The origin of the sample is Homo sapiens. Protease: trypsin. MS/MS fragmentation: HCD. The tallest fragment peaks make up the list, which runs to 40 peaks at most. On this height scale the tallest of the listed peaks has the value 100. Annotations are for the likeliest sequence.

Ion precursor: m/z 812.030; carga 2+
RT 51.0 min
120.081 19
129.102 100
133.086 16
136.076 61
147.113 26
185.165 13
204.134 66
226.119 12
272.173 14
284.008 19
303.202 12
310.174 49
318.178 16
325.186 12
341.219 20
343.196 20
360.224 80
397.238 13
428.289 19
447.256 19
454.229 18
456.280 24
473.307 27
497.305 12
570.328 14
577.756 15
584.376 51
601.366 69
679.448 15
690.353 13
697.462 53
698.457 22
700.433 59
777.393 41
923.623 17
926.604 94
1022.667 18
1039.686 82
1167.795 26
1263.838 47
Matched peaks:
y1-H2O	129.102
y10	926.604
y11	1039.686
y4	360.224
y7	601.366
y2	204.134
y8	700.433
b6	697.462
b5	584.376
b12	1263.838
y5	473.307
y1	147.113
b4	456.280
y14 2+	698.457
b3	343.196
int. IVGA	341.219
a4	428.289
y11-NH3	1022.667
b8	923.623
b6-H2O	679.448
b3-H2O	325.186
y3	303.202
Possible sequences:
1) KVDLKLIIVGAIGVGK	0.99
PTMs: none
Chemical formula: C76H139N19O19
Monoisotopic mass: 1622.0495 Da
Protein: Ras-related protein Rab-7b (RAB7B, Q96AH8)
Measured neutral mass: 1622.045 Da